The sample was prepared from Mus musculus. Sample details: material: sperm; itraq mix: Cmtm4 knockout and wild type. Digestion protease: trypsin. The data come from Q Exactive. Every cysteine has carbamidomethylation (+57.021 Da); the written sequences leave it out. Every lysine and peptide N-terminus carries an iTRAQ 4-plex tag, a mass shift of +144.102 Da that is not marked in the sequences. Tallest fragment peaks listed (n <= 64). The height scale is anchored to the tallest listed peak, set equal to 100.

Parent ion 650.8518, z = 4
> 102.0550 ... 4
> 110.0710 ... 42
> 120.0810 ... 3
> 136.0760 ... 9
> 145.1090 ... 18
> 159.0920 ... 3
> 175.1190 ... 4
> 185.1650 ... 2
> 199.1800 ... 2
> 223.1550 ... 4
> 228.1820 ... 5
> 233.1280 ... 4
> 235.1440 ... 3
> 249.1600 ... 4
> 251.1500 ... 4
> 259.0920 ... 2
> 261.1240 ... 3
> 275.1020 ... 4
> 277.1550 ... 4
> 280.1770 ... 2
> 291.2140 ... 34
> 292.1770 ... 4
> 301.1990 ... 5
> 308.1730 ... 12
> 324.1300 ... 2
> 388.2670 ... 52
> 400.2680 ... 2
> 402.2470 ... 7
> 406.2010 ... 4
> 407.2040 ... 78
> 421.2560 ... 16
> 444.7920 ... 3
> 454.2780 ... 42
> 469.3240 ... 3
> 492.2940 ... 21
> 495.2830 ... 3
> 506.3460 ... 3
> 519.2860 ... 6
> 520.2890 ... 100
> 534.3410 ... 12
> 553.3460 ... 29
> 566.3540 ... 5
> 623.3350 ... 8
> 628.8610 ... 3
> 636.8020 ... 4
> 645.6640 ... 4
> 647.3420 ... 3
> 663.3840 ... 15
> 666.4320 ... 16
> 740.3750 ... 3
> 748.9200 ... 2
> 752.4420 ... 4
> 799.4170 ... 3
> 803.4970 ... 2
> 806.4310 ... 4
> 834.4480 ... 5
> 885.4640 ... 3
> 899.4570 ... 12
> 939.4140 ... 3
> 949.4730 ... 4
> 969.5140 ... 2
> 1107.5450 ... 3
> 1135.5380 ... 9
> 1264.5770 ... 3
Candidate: YLIEPVKYSDDGEHLVYK
Chance of being right: 99%
Modified residues: only the fixed ones
Bonds covered: 13 of 17
Species: Mus musculus
Residues the ladder does not order: P5-K7, Y8-S9, G12-E13
What each peak is:
407.2040  y9+++
110.0710  immonium H
454.2780  y2
291.2140  y1
553.3460  y3
145.1090  cleaved tag
666.4320  y4
421.2560  b2
663.3840  b4
899.4570  b13++
534.3410  b3
308.1730  b1
136.0760  immonium Y
402.2470  y5++
834.4480  int. PVKYSD
566.3540  b7++
102.0550  immonium E
251.1500  int. HL
645.6640  b14+++
806.4310  b11++
223.1550  int. HL-CO
469.3240  int. PVK
506.3460  a3
495.2830  y7++
324.1300  int. GEH
748.9200  b10++
803.4970  y5
969.5140  y14++
280.1770  a1